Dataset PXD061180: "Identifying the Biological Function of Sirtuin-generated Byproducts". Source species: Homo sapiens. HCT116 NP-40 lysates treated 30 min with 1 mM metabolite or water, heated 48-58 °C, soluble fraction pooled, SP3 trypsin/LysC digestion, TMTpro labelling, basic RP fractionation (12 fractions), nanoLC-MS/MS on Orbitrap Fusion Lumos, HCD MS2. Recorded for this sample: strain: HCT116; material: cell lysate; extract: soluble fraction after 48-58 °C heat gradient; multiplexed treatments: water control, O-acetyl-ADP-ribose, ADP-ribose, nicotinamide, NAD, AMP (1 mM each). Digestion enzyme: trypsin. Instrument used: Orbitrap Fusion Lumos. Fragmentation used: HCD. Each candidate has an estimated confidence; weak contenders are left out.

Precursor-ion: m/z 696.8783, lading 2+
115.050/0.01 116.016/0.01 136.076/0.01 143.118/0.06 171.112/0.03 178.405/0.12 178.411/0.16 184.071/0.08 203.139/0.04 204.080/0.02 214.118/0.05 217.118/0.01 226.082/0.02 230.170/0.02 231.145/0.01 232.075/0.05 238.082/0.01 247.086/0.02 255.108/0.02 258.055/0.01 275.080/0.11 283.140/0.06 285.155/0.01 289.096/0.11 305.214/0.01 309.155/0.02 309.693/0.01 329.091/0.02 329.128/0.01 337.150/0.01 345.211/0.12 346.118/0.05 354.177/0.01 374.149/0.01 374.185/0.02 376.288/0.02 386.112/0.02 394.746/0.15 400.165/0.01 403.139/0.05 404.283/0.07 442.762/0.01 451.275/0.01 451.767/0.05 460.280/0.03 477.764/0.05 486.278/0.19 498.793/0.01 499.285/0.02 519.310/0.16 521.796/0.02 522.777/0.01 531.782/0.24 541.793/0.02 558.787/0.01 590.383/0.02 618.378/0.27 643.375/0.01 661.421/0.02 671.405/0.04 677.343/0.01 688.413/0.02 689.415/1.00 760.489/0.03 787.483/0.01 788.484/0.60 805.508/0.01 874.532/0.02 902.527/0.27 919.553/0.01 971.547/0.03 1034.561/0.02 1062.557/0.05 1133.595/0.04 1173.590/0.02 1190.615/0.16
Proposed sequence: [TMTpro]-VDVAVNC[Carbamidomethyl]AGIA
Match confidence: 0.99
Other contenders: none
Molecular formula: C53[13C]7H102N14[15N]2O19S | Monoisotopic mass: 1391.7403 Da | Cleavages seen: 9 of 10 | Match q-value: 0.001 | From protein: 3-hydroxyacyl-CoA dehydrogenase type-2 (HSD17B10, Q99714) | Residues: 85-95 | Precursor neutral mass: 1391.742 Da | Cleavage: one end was not made by the enzyme
What each peak is:
143.12: int VA-CO
171.11: int VA
203.14: y2
204.08: int C[Carbamidomethyl]A-CO
214.12: int VN
232.08: int C[Carbamidomethyl]A
247.09: int NC[Carbamidomethyl]-CO
275.08: int NC[Carbamidomethyl]
285.16: int AVN
289.10: int C[Carbamidomethyl]AG
305.21: cleaved tag
346.12: int NC[Carbamidomethyl]A
374.15: int VNC[Carbamidomethyl]
376.29: a1
403.14: int NC[Carbamidomethyl]AG
404.28: b1
519.31: b2
590.38: a3
618.38: b3
661.42: a4
671.41: b4-H2O
689.42: b4
760.49: a5
788.48: b5
874.53: a6
902.53: b6
1034.56: a7
1062.56: b7
1133.60: b8
1173.59: b9-NH3
1190.62: b9